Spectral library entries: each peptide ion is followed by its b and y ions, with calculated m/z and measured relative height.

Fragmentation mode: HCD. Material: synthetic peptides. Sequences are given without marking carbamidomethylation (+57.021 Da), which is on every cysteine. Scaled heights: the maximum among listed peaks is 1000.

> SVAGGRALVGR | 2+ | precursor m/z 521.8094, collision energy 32
175.12[545] = y1
187.11[1000] = b2
232.14[182] = y2
258.14[182] = b3
331.21[121] = y3
336.22[15] = y6(2+)
364.73[30] = y7(2+)
393.24[61] = y8(2+)
428.76[182] = y9(2+)
444.29[106] = y4
478.29[45] = y10(2+)
515.33[364] = y5
528.29[151] = b6
599.33[61] = b7
712.41[197] = b8
785.47[45] = y8
811.48[227] = b9
856.51[76] = y9
868.50[409] = b10

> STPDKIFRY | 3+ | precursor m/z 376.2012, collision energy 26
182.08[170] = y1
189.09[160] = b2
243.13[80] = y3(2+)
338.18[80] = y2
363.72[40] = y5(2+)
395.21[1000] = b7(2+)
421.23[50] = y6(2+)
469.76[680] = y7(2+)
485.25[130] = y3
520.28[30] = y8(2+)
598.33[130] = y4
726.43[140] = y5
841.46[130] = y6

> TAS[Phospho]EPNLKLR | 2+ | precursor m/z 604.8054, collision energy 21
173.09[180] = b2
175.12[110] = y1
288.20[150] = y2
340.09[110] = b3
370.74[100] = y6(2+)
416.30[140] = y3
435.26[190] = y7(2+)
469.13[160] = b4
518.76[780] = y8(2+)
554.28[60] = y9(2+)
740.48[1000] = y6
869.52[310] = y7
1034.49[80] = b9
1036.52[100] = y8

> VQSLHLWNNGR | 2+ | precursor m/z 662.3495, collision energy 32
175.12[70] = y1
228.13[490] = b2
232.14[50] = y2
315.17[380] = b3
346.18[70] = y3
428.25[30] = b4
448.73[570] = y7(2+)
460.23[280] = y4
505.27[90] = y8(2+)
548.79[290] = y9(2+)
565.31[200] = b5
612.82[160] = y10(2+)
646.31[1000] = y5
678.39[130] = b6
759.39[900] = y6
864.47[20] = b7
896.45[760] = y7
978.52[10] = b8
1009.53[170] = y8
1096.56[630] = y9
1224.62[30] = y10

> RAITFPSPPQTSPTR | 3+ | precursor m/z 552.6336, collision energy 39
175.12[240] = y1
228.15[20] = b2
341.23[40] = b3
345.18[40] = y6(2+)
373.22[260] = y3
393.71[400] = y7(2+)
442.24[500] = y8(2+)
460.25[140] = y4
561.30[230] = y5
589.35[800] = b5
686.40[20] = b6
689.36[300] = y6
773.43[420] = b7
786.41[1000] = y7
883.46[300] = y8
970.50[50] = y9
1067.55[30] = y10

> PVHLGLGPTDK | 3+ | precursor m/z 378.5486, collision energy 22
147.11[120] = y1
167.60[20] = b3(2+)
197.13[10] = b2
224.14[100] = b4(2+)
230.62[390] = y4(2+)
252.65[390] = b5(2+)
259.13[360] = y5(2+)
262.14[90] = y2
309.19[170] = b6(2+)
315.68[90] = y6(2+)
334.19[410] = b3
337.70[180] = b7(2+)
344.19[10] = y7(2+)
363.19[180] = y3
386.23[20] = b8(2+)
400.73[50] = y8(2+)
436.75[20] = b9(2+)
447.27[60] = b4
460.24[510] = y4
469.26[80] = y9(2+)
494.27[60] = b10(2+)
504.29[670] = b5
517.26[1000] = y5
518.79[190] = y10(2+)
617.38[190] = b6
630.35[240] = y6
674.40[180] = b7
687.37[290] = y7
800.45[50] = y8